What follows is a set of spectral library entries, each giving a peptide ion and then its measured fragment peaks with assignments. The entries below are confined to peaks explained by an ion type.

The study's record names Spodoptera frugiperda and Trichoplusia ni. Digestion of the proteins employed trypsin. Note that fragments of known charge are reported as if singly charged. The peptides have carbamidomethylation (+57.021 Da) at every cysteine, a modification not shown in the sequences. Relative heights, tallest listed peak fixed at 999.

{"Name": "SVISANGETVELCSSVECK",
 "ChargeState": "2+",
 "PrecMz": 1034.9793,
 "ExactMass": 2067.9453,
 "m_z": [187.108,159.113,307.144,1111.475,869.348,982.433,709.318,1311.594,418.176,436.187,201.123,300.192,622.285,1210.545,369.214,535.257,1497.658,129.103,147.113,1611.699,440.252,183.113,387.226,1093.466,273.118,159.077,1769.769,301.115,173.129],
 "rel": [999,701,650,569,520,440,402,374,371,322,298,287,281,261,245,224,208,206,191,145,129,119,118,105,105,95,87,86,81],
 "label": ["b2","a2","y2","y9","y7","y8","y6","y11","y3-H2O","y3","int(IS)","b3","y5","y10","b4-H2O","y4","y13","y1-H2O","y1","y14","b5-H2O","int(IS-H2O)","b4","y9-H2O","int(SAN)","int(SA)","y16","int(NGE)","int(IS-CO)"]}
Probability: 0.99

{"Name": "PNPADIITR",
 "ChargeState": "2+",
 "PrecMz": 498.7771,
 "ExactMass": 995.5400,
 "m_z": [785.451,175.119,212.103,502.335,184.108,617.360,688.399,389.251,899.491,284.126,397.210,276.167,195.075,158.092],
 "rel": [999,471,458,265,212,178,143,109,91,85,83,78,77,74],
 "label": ["y7","y1","b2","y4","a2","y5","y6","y3","y8","int(PAD)","int(PADI)","y2","b2-NH3","y1-NH3"]}
Probability: 0.99

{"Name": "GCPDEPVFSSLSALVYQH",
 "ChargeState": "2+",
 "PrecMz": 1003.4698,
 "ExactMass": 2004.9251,
 "m_z": [342.129,156.077,447.198,218.059,110.071,1447.748,267.108,546.266,136.076,120.081,817.418,1251.636,1104.566,538.250,659.352,266.126,439.181,344.197,284.134,559.179,1017.536,190.064,431.229,730.388,531.186,371.228,324.118],
 "rel": [999,710,363,311,230,213,195,185,177,175,163,148,146,128,123,111,111,111,101,97,84,83,81,70,61,58,56],
 "label": ["int(PDE)","y1","y3","b2","imm H","y13","y2-NH3","y4","imm Y","imm F","y7","y11","y10","int(PDEPV)","y5","y2-H2O","int(PDEP)","int(PVF)","y2","b5","y9","a2","int(PVFS)","y6","a5","int(SALV)","int(PDE-H2O)"]}
Probability: 0.99